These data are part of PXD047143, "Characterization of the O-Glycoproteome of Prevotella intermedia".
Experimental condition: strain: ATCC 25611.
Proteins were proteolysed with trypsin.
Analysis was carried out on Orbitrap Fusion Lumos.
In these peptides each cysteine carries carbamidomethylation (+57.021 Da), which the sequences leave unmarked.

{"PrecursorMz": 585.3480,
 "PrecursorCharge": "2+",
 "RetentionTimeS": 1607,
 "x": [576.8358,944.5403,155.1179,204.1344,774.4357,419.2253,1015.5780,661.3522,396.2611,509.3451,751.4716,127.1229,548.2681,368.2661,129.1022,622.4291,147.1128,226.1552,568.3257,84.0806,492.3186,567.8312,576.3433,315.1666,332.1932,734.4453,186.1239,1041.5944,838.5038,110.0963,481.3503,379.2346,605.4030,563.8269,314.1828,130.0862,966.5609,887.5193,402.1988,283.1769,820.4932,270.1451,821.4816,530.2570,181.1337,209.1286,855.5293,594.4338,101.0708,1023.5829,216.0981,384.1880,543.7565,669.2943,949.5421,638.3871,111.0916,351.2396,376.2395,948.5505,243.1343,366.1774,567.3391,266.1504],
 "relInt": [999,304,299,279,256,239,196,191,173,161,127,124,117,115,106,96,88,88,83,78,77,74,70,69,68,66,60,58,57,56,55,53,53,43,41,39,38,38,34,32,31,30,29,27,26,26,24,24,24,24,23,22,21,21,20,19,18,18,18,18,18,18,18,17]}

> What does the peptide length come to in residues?
The peptide is 11 residues long.

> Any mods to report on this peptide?
Yes, specifically an acetaldehyde adduct on the N-terminus.

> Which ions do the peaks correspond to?
ion	m/z
y1 +K	147.1128
y2 +G	204.1344
y3 +Q	332.1932
y4 +S	419.2253
y5 +E	548.2681
y6 +L	661.3522
y7 +I	774.4357
y8 +I	887.5193
y9 +G	944.5403
y10 +A	1015.5780
b1 +[+26.0157]-K	155.1179
b2 +A	226.1552
b3 +G	283.1769
b4 +I	396.2611
b5 +I	509.3451
b6 +L	622.4291
b7 +E	751.4716
b7++	376.2395
b8 +S	838.5038
b9 +Q	966.5609
b10 +G	1023.5829
y1-H2O	129.1022
y1-NH3	130.0862
y2-H2O	186.1239
y3-H2O	314.1828
y3-NH3	315.1666
y4-NH3	402.1988
y5-H2O	530.2570
b2-NH3	209.1286
b3-NH3	266.1504
b4-NH3	379.2346
b5-NH3	492.3186
b6-NH3	605.4030
b7-NH3	734.4453
b8-H2O	820.4932
b8-NH3	821.4816
b9-H2O	948.5505
b9-NH3	949.5421
a1	127.1229
a4	368.2661
a5	481.3503
a6	594.4338
precursor-H2O++	576.3433
precursor-NH3++	576.8358
int SQ	216.0981
int LE	243.1343
K-NH3 immonium	84.0806
Q immonium	101.0708

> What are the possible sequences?
1) [+26.0157]-KAGIILESQGK	highly likely